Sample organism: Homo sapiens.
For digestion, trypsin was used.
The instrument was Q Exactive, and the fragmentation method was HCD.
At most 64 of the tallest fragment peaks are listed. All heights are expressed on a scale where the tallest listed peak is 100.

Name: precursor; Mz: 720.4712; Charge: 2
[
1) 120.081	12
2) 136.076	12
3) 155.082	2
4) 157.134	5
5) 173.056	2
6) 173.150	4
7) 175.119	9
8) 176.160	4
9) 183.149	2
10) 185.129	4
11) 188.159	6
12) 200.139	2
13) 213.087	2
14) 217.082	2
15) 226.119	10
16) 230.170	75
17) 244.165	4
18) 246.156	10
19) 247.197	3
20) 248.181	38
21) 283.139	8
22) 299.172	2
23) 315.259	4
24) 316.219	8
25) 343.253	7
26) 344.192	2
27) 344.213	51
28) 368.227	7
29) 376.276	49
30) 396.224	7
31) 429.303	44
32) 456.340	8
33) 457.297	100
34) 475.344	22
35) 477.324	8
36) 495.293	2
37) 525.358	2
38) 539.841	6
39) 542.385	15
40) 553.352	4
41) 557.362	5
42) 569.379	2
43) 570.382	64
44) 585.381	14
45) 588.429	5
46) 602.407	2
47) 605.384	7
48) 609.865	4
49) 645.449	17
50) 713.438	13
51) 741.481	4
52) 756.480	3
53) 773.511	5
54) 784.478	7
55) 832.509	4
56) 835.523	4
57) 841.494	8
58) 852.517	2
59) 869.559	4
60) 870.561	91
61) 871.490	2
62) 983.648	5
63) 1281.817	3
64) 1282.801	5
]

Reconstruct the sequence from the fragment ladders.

The neutral mass calculated from the precursor m/z 720.4712 and charge 2+ is 1438.928 Da.

From the C-terminus, the y series, with water plus one proton (19.018) as its origin:
y1 376.276: +357.258 = K(+229.16)
y2 475.344: +99.068 = V
y3 588.429: +113.085 = L/I
y4 645.449: +57.020 = G
y5 773.511: +128.062 = Q
y6 870.561: +97.050 = P
y7 983.648: +113.087 = L/I
MH+ - last y ion: 456.29 = a gap that may be A + R, or L/I + N, or Q + V, after taking off the terminal +229.16 (this step gives no order)

Beginning at a proton (1.007), read the b ions from the N-terminus:
b1 344.213: +343.206 = N with the terminal +229.16
b2 457.297: +113.084 = L/I
b3 570.382: +113.085 = L/I
b(n) 852.517: +282.135 = a gap that this step does not resolve
The whole peptide (MH+ - H2O) lies 569.41 above the last b ion, matching a gap that this step does not resolve

The peptide [TMT6plex]-NLIPQGIVK[TMT6plex] is the match, with a theoretical mass of 1438.928 Da. Note that the steps do not separate L from I.

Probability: 99%
Identified fragments:
* 226.119 = int. PQ
* 230.170 = cleaved tag
* 283.139 = int. PQG
* 299.172 = int. QGI
* 316.219 = a1+
* 344.213 = b1+
* 376.276 = y1+
* 396.224 = int. IPQG
* 429.303 = a2+
* 457.297 = b2+
* 475.344 = y2+
* 495.293 = int. PQGIV
* 542.385 = a3+
* 553.352 = b3-NH3+
* 570.382 = b3+
* 588.429 = y3+
* 645.449 = y4+
* 756.480 = y5-NH3+
* 773.511 = y5+
* 852.517 = b6+
* 870.561 = y6+
* 983.648 = y7+